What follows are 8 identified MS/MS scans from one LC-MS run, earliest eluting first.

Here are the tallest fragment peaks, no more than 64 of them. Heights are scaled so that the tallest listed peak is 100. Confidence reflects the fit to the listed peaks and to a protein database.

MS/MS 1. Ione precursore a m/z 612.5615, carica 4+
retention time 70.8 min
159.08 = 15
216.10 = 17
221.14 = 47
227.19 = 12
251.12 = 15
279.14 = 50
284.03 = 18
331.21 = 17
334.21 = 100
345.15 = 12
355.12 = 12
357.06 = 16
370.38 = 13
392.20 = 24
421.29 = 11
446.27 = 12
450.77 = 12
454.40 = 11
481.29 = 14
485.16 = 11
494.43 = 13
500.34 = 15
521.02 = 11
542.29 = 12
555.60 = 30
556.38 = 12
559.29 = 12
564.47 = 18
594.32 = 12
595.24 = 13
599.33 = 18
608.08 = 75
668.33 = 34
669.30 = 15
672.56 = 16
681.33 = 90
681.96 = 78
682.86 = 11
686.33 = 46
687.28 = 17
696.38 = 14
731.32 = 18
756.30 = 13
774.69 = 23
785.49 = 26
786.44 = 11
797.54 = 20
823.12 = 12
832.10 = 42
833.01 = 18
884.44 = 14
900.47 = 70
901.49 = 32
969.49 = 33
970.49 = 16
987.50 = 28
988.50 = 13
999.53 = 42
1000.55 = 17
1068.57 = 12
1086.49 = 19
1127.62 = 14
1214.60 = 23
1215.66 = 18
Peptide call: KVNAEGSVDSVFSQVCTHLDALK, 0.90
Identified fragments:
| m/z | ion |
|---|---|
| 331.21 | y3 |
| 446.27 | y4 |
| 450.77 | b9^2+ or y8^2+ |
| 494.43 | b10^2+ |
| 500.34 | y9^2+ |
| 542.29 | b5 |
| 559.29 | y5 |
| 564.47 | y10^2+ |
| 599.33 | b6 |
| 668.33 | b7-H2O or b19^3+ |
| 681.33 | y12^2+ |
| 686.33 | b7 |
| 687.28 | b7 13C |
| 696.38 | y6 |
| 774.69 | y14^2+ or b15^2+ |
| 785.49 | b8 |
| 786.44 | b8 13C |
| 797.54 | y7 |
| 832.10 | y15^2+ |
| 900.47 | y8 or b9 |
| 969.49 | b10-H2O |
| 987.50 | b10 |
| 988.50 | b10 13C |
| 999.53 | y9 |
| 1000.55 | y9 13C |
| 1068.57 | b11-H2O |
| 1086.49 | b11 |
| 1127.62 | y10 |
| 1214.60 | y11 |

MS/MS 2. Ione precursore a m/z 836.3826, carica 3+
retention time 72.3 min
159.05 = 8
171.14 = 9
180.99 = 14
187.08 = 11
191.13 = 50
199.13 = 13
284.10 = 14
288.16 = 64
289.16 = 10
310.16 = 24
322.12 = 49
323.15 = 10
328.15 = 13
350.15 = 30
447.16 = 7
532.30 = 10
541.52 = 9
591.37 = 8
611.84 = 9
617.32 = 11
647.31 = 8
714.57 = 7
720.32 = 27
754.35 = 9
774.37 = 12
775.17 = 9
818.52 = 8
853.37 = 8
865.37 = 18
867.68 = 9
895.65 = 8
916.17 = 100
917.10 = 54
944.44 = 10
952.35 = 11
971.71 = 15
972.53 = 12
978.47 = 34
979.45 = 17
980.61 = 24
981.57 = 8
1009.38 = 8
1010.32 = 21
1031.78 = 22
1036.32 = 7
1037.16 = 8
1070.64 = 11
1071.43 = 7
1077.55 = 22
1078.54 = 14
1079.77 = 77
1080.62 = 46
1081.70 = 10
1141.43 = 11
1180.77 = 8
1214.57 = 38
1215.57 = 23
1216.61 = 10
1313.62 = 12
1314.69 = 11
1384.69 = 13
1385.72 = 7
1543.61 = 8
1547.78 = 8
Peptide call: YWPTEPGEYAVHVICDDEDIR, 0.90
Identified fragments:
| m/z | ion |
|---|---|
| 159.05 | immonium W |
| 288.16 | y2 |
| 322.12 | a2 |
| 350.15 | b2 |
| 447.16 | b3 |
| 532.30 | y4 |
| 647.31 | y5 |
| 720.32 | y19^3+ |
| 774.37 | b6 or y13^2+ |
| 865.37 | y7 |
| 867.68 | y15^2+ |
| 916.17 | y16^2+ |
| 978.47 | y8 |
| 979.45 | y8 13C |
| 980.61 | y17^2+ |
| 1070.64 | y19-H2O^2+ |
| 1077.55 | y9 |
| 1078.54 | y9 13C |
| 1079.77 | y19^2+ |
| 1214.57 | y10 |
| 1215.57 | y10 13C |
| 1313.62 | y11 |
| 1314.69 | y11 13C |
| 1384.69 | y12 |
| 1385.72 | y12 13C |
| 1547.78 | y13 |

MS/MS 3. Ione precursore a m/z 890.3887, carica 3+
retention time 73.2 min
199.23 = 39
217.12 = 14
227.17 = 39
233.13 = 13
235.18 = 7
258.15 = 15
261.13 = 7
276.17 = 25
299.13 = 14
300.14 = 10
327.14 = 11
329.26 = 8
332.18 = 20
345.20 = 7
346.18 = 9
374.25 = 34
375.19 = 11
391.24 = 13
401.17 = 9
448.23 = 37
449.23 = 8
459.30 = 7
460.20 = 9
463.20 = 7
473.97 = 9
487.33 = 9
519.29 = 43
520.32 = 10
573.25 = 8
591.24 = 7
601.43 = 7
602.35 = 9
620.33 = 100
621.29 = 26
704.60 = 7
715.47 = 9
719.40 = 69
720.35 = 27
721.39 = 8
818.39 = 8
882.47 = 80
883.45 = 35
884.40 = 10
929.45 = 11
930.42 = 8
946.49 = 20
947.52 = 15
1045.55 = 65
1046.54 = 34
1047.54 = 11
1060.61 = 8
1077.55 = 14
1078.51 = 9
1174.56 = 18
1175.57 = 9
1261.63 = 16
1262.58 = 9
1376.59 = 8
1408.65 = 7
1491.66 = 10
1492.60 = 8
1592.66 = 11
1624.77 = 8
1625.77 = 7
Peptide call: ILFINNCQMTDDSEYYVTAGDEK, 0.90
Identified fragments:
| m/z | ion |
|---|---|
| 199.23 | a2 |
| 227.17 | b2 |
| 258.15 | y2-H2O |
| 276.17 | y2 |
| 374.25 | b3 |
| 375.19 | b3 13C |
| 391.24 | y3 |
| 448.23 | y4 |
| 449.23 | y4 13C |
| 459.30 | a4 |
| 473.97 | b8^2+ |
| 487.33 | b4 |
| 519.29 | y5 |
| 520.32 | y5 13C |
| 601.43 | b5 |
| 602.35 | y6-H2O |
| 620.33 | y6 |
| 621.29 | y6 13C |
| 715.47 | b6 |
| 719.40 | y7 |
| 720.35 | y7 13C |
| 818.39 | b7 |
| 882.47 | y8 |
| 883.45 | y8 13C |
| 929.45 | b8-NH3 |
| 930.42 | b8-NH3 13C |
| 946.49 | b8 |
| 947.52 | b8 13C |
| 1045.55 | y9 |
| 1046.54 | y9 13C |
| 1060.61 | b9-NH3 |
| 1077.55 | b9 |
| 1078.51 | b9 13C |
| 1174.56 | y10 |
| 1175.57 | y10 13C |
| 1261.63 | y11 |
| 1262.58 | y11 13C |
| 1376.59 | y12 |
| 1408.65 | b12 |
| 1491.66 | y13 |
| 1492.60 | y13 13C |
| 1592.66 | y14 |
| 1624.77 | b14 |
| 1625.77 | b14 13C |

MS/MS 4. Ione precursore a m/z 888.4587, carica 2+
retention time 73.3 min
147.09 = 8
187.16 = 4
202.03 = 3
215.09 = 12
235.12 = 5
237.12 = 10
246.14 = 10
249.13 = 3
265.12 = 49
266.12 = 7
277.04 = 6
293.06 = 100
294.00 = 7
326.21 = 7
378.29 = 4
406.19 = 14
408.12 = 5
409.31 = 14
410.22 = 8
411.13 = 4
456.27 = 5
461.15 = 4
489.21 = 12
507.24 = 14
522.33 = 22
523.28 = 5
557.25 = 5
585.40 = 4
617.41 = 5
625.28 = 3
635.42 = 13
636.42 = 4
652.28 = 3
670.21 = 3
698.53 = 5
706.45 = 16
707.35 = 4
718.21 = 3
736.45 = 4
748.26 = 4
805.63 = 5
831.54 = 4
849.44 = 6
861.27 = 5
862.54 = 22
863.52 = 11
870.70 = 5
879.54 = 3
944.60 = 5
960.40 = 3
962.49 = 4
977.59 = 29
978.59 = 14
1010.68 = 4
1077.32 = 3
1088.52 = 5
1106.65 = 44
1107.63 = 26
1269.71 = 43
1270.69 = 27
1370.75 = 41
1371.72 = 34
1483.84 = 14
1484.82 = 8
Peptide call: YEITYEDGVAILYVK, 0.99
Identified fragments:
| m/z | ion |
|---|---|
| 147.09 | y1 |
| 246.14 | y2 |
| 265.12 | a2 |
| 293.06 | b2 |
| 378.29 | a3 |
| 406.19 | b3 |
| 409.31 | y3 |
| 489.21 | b4-H2O |
| 507.24 | b4 |
| 522.33 | y4 |
| 523.28 | y4 13C |
| 617.41 | y5-H2O |
| 635.42 | y5 |
| 636.42 | y5 13C |
| 652.28 | b5-H2O |
| 670.21 | b5 |
| 706.45 | y6 |
| 707.35 | y6 13C |
| 805.63 | y7 |
| 862.54 | y8 |
| 863.52 | y8 13C |
| 879.54 | prec-H2O^2+ |
| 977.59 | y9 |
| 978.59 | y9 13C |
| 1088.52 | y10-H2O |
| 1106.65 | y10 |
| 1107.63 | y10 13C |
| 1269.71 | y11 |
| 1270.69 | y11 13C |
| 1370.75 | y12 |
| 1371.72 | y12 13C |
| 1483.84 | y13 |
| 1484.82 | y13 13C |

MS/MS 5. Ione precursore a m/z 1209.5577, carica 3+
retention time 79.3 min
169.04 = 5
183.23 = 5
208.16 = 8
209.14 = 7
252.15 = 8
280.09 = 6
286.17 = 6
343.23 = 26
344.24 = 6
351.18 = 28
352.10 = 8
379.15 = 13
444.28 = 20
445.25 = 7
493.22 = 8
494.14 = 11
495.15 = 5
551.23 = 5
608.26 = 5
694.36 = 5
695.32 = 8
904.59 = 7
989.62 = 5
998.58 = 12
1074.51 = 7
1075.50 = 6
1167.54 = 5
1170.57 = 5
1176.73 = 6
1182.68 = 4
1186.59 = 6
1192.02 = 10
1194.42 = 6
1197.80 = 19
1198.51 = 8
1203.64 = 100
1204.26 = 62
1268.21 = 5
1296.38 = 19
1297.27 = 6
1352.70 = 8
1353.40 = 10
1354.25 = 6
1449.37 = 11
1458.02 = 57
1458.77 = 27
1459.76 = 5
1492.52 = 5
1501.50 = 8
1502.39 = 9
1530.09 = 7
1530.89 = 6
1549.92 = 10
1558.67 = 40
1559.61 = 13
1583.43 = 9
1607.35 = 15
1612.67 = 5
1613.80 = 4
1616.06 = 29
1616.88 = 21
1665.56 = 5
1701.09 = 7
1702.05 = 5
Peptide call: QPAVDGGSPILGYFIDKCEVGTDSWSQCNDTPVK, 0.90
Identified fragments:
| m/z | ion |
|---|---|
| 208.16 | b2-H2O |
| 343.23 | y3 |
| 379.15 | b4-NH3 |
| 444.28 | y4 |
| 445.25 | y4 13C |
| 493.22 | b5-H2O |
| 494.14 | b5-NH3 |
| 495.15 | b5-NH3 13C |
| 551.23 | b6-NH3 |
| 608.26 | b7-NH3 |
| 694.36 | b8-H2O |
| 695.32 | b8-NH3 |
| 1186.59 | y21^2+ |
| 1203.64 | prec-H2O^3+ |
| 1268.21 | y22^2+ |
| 1296.38 | y23^2+ |
| 1353.40 | y24^2+ or b26-H2O^2+ |
| 1449.37 | y26-H2O^2+ |
| 1458.02 | y26^2+ |
| 1501.50 | y27^2+ |
| 1530.09 | y28^2+ |
| 1549.92 | y29-H2O^2+ |
| 1558.67 | y29^2+ |
| 1583.43 | b30-H2O^2+ |
| 1607.35 | y30-H2O^2+ |
| 1612.67 | b16-H2O |
| 1616.06 | y30^2+ |

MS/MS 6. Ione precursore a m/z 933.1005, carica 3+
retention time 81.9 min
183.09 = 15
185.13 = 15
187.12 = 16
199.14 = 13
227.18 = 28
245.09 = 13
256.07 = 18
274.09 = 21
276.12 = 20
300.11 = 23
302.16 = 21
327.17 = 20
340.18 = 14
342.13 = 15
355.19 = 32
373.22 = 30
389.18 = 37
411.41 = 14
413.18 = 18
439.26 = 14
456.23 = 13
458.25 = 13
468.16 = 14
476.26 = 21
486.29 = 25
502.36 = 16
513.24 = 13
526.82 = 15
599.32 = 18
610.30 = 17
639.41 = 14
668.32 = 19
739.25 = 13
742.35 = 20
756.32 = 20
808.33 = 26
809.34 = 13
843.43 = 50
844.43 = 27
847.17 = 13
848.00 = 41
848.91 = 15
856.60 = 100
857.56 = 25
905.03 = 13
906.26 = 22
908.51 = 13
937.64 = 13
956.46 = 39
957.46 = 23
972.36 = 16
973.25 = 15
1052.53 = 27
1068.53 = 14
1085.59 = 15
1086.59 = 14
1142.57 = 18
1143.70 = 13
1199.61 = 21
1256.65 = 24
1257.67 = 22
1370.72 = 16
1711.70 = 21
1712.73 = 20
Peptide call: ADSVILSWDVPEDNGGGEITCYSIEK, 0.90
Identified fragments:
| m/z | ion |
|---|---|
| 187.12 | b2 |
| 256.07 | b3-H2O |
| 274.09 | b3 |
| 276.12 | y2 |
| 355.19 | b4-H2O |
| 373.22 | b4 |
| 389.18 | y3 |
| 458.25 | y4-H2O or a5 |
| 468.16 | b5-H2O |
| 476.26 | y4 |
| 486.29 | b5 |
| 599.32 | b6 |
| 639.41 | y5 |
| 668.32 | b7-H2O |
| 742.35 | y6 |
| 808.33 | y15^2+ |
| 843.43 | y7 |
| 844.43 | y7 13C |
| 848.00 | b17-H2O^2+ |
| 856.60 | y16^2+ |
| 906.26 | y17^2+ |
| 956.46 | y8 |
| 957.46 | y8 13C |
| 1068.53 | b10-H2O or y9-NH3 |
| 1085.59 | y9 |
| 1142.57 | y10 |
| 1143.70 | y10 13C |
| 1199.61 | y11 |
| 1256.65 | y12 |
| 1257.67 | y12 13C |
| 1370.72 | y13 |
| 1711.70 | y16 |

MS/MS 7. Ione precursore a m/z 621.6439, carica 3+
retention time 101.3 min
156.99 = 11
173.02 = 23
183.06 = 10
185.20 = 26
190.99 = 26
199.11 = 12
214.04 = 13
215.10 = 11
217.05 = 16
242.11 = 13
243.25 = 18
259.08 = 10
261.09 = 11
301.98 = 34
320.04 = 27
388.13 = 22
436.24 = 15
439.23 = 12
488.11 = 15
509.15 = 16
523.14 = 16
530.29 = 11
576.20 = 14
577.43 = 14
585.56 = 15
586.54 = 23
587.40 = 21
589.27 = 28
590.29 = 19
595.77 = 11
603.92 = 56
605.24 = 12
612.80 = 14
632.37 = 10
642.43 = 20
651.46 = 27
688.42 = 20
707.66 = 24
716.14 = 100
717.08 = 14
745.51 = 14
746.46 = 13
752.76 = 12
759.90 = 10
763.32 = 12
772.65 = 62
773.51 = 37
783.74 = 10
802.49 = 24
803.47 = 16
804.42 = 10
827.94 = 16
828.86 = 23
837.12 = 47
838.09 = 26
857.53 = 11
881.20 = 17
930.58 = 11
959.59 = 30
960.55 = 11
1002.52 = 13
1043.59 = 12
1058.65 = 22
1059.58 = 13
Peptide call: CSELEEELKNVTNNLK, 0.90
Identified fragments:
| m/z | ion |
|---|---|
| 173.02 | b2-H2O |
| 190.99 | b2 |
| 242.11 | y2-H2O |
| 301.98 | b3-H2O |
| 320.04 | b3 |
| 488.11 | y4 |
| 589.27 | y5 |
| 651.46 | y11^2+ |
| 688.42 | y6 or b12^2+ |
| 716.14 | y12^2+ |
| 745.51 | b13^2+ |
| 772.65 | y13^2+ |
| 802.49 | y7 or b14^2+ |
| 837.12 | y14^2+ |
| 930.58 | y8 |
| 1043.59 | y9 |

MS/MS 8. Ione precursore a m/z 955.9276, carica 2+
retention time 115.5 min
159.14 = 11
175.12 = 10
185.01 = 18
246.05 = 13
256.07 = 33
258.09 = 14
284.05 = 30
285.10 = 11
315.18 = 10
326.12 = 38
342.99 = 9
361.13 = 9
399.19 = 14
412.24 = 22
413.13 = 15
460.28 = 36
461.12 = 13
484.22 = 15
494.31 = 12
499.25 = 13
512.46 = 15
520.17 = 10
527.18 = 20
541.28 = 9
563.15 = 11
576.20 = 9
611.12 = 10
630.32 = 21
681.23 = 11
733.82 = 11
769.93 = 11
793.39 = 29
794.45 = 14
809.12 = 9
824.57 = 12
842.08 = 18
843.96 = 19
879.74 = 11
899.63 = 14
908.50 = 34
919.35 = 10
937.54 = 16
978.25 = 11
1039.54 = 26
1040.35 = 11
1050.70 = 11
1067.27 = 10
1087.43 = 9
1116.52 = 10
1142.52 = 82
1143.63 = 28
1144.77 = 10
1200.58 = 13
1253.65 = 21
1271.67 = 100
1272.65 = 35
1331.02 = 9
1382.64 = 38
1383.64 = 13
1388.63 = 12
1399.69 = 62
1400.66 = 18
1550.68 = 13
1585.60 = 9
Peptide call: [+42.0106]-ADPWQECMDYAVTLAR, 0.90
Identified fragments:
| m/z | ion |
|---|---|
| 159.14 | immonium W |
| 175.12 | y1 |
| 246.05 | y2 |
| 326.12 | b3 |
| 460.28 | y4 |
| 461.12 | y4 13C |
| 484.22 | a4 |
| 520.17 | y9^2+ |
| 541.28 | y5-H2O |
| 630.32 | y6 |
| 793.39 | y7 or y13^2+ |
| 842.08 | y14^2+ |
| 899.63 | y15^2+ |
| 908.50 | y8 |
| 1039.54 | y9 |
| 1040.35 | y9 13C |
| 1142.52 | y10 |
| 1143.63 | y10 13C |
| 1271.67 | y11 |
| 1272.65 | y11 13C |
| 1382.64 | y12-NH3 |
| 1383.64 | y12-NH3 13C |
| 1399.69 | y12 |
| 1400.66 | y12 13C |
| 1585.60 | y13 |

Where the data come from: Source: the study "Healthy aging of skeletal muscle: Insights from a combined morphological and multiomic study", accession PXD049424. Taxonomy: Homo sapiens. Label-free proteomic profiling of healthy human skeletal muscle biopsies from two groups, to describe molecular differences in muscle under physiological conditions. The proteomes of the two groups were compared as part of a combined morphological, transcriptomic and proteomic study. Conditions of this sample: material: skeletal muscle biopsy; clinical group: healthy (no neuromuscular disorder); extract: whole tissue protein lysate, tryptic digest. Peptides were produced with trypsin as the protease. Fragmentation was carried out by HCD, with Orbitrap Fusion Lumos as the instrument. Low-resolution MS/MS; allow 0.5 m/z on fragment masses.